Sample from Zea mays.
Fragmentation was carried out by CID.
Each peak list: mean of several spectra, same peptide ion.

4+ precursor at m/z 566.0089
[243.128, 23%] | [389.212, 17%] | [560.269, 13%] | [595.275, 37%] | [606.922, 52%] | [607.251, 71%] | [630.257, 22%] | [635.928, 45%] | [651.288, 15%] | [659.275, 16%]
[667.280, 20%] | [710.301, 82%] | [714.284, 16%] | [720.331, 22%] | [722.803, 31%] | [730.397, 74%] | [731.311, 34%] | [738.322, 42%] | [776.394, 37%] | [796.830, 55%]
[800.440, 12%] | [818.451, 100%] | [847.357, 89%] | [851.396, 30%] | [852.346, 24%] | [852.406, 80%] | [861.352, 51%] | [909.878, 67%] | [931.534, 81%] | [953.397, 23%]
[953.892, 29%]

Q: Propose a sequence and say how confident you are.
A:
1. IELSPEMQEDNKHDEGSFR [confident]

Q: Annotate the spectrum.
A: 595.275 [y5], 710.301 [y6], 847.357 [y7], 667.280 [y11²⁺], 731.311 [y12²⁺], 796.830 [y13²⁺], 861.352 [y14²⁺], 909.878 [y15²⁺], 606.922 [y15³⁺], 953.397 [y16²⁺], 635.928 [y16³⁺], 243.128 [b2], 722.803 [y12-NH3²⁺], 852.346 [y14-H2O²⁺], 607.251 [y15³⁺+i], 953.892 [y16²⁺+i]

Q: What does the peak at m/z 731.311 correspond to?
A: At m/z 731.311 the ion is y12²⁺, which denotes the last 12 residues (QEDNKHDEGSFR), charge 2+.